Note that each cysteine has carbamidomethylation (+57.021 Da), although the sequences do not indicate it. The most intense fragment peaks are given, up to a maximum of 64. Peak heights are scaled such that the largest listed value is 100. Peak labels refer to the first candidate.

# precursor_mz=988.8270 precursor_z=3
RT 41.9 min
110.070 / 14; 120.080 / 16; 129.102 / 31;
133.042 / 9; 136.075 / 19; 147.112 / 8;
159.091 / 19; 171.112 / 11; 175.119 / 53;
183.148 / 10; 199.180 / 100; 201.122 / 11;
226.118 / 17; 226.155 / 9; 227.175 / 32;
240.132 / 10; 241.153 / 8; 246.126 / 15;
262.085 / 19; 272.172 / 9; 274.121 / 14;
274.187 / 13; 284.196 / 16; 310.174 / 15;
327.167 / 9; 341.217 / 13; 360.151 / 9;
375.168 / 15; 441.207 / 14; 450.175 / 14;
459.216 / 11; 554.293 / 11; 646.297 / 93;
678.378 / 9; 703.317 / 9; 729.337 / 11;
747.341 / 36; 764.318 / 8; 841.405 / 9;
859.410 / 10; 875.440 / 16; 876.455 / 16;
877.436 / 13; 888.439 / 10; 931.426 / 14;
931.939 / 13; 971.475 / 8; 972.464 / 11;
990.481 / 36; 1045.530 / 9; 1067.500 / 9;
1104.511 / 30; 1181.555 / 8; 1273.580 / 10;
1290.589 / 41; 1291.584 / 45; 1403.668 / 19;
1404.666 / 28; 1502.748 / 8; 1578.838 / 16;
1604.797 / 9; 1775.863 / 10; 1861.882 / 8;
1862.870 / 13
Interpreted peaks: 175.12 [y1 +R] | 450.18 [y3 +CD] | 646.30 [y5 +PV] | 747.34 [y6 +T] | 875.44 [y7 +K] | 1104.51 [y9 +DN] | 1290.59 [y10 +W] | 1403.67 [y11 +I] | 1502.75 [y12 +V] | 859.41 [y14++ +NT] | 1861.88 [y16 +SG] | 227.18 [b2 +LI] | 284.20 [b3 +G] | 990.48 [b10] | 729.34 [y6-H2O] | 971.48 [y8-H2O] | 199.18 [a2] | 171.11 [internal IG] | 201.12 [internal IS] | 246.13 [internal CI-CO] | 262.09 [internal TC] | 274.12 [internal CI] | 360.15 [internal SGNT] | 375.17 [internal TCI] | 459.22 [internal DNKT] | 133.04 [C(cam) immonium] | 159.09 [W immonium] | 1291.58 [y10 13C] | 1404.67 [y11 13C]
Best candidate: LIGSSSATCIISGNTVIWDNKTPVCDR (99%)
Elemental formula: C125H206N36O43S2
Calculated monoisotopic mass: 2963.4481 Da
Precursor mass error: +3.7 ppm
Explained intensity: 63%
Stretches of unproven order: S4-I10, S12-G13, N14-T15, D19-N20, P23-V24, C25-D26

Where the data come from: Sample details: run type: standard. Method used for fragmentation: HCD. Origin: chemical peptide synthesis.